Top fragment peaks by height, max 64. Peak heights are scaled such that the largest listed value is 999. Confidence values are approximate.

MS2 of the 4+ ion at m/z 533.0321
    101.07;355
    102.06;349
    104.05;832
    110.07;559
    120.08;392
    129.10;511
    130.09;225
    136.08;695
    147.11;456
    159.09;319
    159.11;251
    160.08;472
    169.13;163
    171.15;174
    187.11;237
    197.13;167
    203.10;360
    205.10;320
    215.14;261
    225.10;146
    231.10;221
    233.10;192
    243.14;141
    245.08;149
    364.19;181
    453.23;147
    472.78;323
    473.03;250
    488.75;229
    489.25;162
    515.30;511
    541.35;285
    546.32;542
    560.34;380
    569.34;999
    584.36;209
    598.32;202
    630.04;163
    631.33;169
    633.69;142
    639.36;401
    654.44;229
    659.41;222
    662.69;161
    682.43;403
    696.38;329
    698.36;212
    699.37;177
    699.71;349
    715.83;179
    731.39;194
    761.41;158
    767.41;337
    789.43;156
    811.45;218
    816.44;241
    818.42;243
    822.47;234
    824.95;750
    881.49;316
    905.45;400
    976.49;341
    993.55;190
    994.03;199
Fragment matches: 147.11 is y(1), 515.30 is y(4), 731.39 is y(6), 818.42 is y(7), 905.45 is y(8), 453.23 is y(8)++, 976.49 is y(9), 488.75 is y(9)++, 569.34 is b(5), 682.43 is b(6), 129.10 is y(1)-H2O, 130.09 is y(1)-NH3, 715.83 is y(13)-NH3++, 102.06 is a(1), 541.35 is a(5), 654.44 is a(6), 101.07 is imm Q
Likeliest peptide: ERLGLIQEDVASSCIPRDK
Probability: 90%
Modifications: none; Elemental formula: C89H153N27O31S; Error: +2.2 ppm; Bond coverage: 8 of 18; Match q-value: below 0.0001; Protein: Serine/arginine repetitive matrix protein 2 (Srrm2, Q8BTI8); Position in protein: 1131-1149; Taxon: Mus musculus; Measured neutral mass: 2128.099 Da; Order taken from the database: E1-L5, Q7-V10, C14-I15, P16-D18

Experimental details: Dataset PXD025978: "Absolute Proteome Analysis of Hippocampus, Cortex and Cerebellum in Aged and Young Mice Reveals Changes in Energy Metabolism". Source species: Mus musculus. Sample conditions: strain: C57BL/10J; extract: SDS lysate, MED FASP LysC and trypsin digest. enzyme=trypsin. Fragmentation: HCD; instrument: Q Exactive HF.